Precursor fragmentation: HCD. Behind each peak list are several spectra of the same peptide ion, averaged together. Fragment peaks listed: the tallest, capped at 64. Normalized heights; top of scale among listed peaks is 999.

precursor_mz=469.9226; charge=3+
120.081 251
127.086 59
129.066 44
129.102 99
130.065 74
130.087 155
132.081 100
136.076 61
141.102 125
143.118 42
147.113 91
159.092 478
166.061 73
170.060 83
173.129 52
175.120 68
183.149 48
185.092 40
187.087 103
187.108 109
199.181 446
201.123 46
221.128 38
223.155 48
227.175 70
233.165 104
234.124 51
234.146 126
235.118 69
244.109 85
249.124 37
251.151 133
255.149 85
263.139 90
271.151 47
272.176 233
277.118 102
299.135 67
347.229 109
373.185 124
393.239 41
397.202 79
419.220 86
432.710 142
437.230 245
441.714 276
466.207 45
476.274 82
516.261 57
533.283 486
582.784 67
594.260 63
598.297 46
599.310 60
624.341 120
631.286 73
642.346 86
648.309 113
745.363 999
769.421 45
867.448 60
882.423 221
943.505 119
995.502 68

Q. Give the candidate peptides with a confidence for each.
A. IIWIHPDNRPF - 99%

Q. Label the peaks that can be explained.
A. 263.14 y2; 533.28 y4; 648.31 y5; 745.36 y6; 373.19 y6++; 882.42 y7; 441.71 y7++; 995.50 y8; 227.18 b2; 516.26 y4-NH3; 631.29 y5-NH3; 432.71 y7-H2O++; 582.78 y9-NH3++; 199.18 a2; 223.16 IH-CO internal; 235.12 HP internal; 251.15 IH internal; 271.15 NR internal; 437.23 WIH internal; 120.08 imm. F; 159.09 imm. W

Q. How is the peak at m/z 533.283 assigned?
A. m/z 533.283 is identified as y4, representing the last 4 residues (NRPF), charge 1+.

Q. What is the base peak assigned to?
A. Identity of m/z 745.363: y6 - the last 6 residues (PDNRPF), charge 1+.